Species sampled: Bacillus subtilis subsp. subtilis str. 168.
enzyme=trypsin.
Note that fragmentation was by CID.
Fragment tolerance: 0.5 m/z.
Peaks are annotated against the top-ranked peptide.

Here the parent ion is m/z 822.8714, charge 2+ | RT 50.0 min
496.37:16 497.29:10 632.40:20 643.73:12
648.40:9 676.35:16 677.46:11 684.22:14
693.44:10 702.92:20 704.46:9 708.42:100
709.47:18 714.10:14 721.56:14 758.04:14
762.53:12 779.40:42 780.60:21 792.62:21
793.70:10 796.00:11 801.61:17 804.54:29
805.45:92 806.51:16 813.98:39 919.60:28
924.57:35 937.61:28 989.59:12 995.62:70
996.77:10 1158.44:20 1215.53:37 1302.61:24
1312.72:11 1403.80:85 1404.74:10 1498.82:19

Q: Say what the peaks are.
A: 496.37 is y4, 708.42 is y6, 924.57 is y8, 995.62 is y9, 1158.44 is y10, 1215.53 is y11, 1302.61 is y12, 1403.80 is y13, 721.56 is b7, 937.61 is b9, 1312.72 is b12, 1498.82 is b14, 632.40 is b6-H2O, 704.46 is b7-NH3, 804.54 is b8-H2O, 919.60 is b9-H2O, 693.44 is y13-H2O++ or a7, 805.45 is b8-NH3 or y7-H2O, 813.98 is precursor-H2O++, 709.47 is y6 13C, 996.77 is y9 13C, 1404.74 is y13 13C

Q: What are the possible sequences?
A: LQTSGYATDPDYADK
Estimated confidence: 99%
Could also be: nothing close

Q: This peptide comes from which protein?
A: Exo-glucosaminidase LytG (lytG, O32083), residues 170 to 184.

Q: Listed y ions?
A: y4, y6, y8, y9, y10, y11, y12 and y13.